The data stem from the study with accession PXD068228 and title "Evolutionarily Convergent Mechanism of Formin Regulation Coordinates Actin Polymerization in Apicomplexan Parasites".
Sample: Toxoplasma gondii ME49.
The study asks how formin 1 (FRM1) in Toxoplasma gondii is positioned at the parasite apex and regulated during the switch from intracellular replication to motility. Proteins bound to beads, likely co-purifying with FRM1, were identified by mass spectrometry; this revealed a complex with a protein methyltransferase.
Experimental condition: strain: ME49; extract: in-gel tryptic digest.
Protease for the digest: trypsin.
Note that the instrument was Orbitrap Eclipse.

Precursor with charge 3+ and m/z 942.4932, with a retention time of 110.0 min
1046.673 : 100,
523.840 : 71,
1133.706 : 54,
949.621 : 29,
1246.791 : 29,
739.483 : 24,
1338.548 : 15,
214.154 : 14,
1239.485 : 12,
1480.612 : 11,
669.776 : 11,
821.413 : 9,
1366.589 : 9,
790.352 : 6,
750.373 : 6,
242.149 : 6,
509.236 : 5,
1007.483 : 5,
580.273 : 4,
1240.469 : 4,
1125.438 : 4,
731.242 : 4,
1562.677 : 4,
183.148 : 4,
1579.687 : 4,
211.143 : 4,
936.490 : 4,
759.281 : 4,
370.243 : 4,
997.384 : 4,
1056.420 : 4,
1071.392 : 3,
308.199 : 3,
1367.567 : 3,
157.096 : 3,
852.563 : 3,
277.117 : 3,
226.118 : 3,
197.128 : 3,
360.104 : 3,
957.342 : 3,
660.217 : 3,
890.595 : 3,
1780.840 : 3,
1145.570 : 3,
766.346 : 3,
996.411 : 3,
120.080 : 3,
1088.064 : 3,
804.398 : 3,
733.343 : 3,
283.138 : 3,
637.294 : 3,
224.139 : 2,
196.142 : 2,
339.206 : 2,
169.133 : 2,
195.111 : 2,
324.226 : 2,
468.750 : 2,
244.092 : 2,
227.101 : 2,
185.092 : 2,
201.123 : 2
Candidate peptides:
1. QIPAGGPEAGEDDENVLSPPLPLLAVAR	0.90
Molecular formula: C124H201N33O42 | Theoretical neutral mass: 2824.4607 Da | Matched intensity: 78% | Cleavages seen: 13 of 27 | Order not shown by the fragments: Q1-I2, A4-E8, G10-E11, D12-E14, P22-R28
Interpreted peaks:
739.483	y7
370.243	y7++
852.563	y8
949.621	y9
1046.673	y10
523.840	y10++
1133.706	y11
1246.791	y12
242.149	b2
339.206	b3
750.373	b8
821.413	b9
1007.483	b11
1366.589	b14
1480.612	b15
1579.687	b16
224.139	b2-H2O
733.343	b8-NH3
804.398	b9-NH3
1562.677	b16-NH3
214.154	a2
936.490	prec-H2O+++
157.096	int SP-CO
183.148	int IP-CO
185.092	int SP
195.111	int PP
201.123	int LS
211.143	int IP
226.118	int PAG
227.101	int PE
244.092	int EN
283.138	int PAGG
308.199	int PPL
324.226	int LPL
360.104	int EDD
509.236	int PAGGPE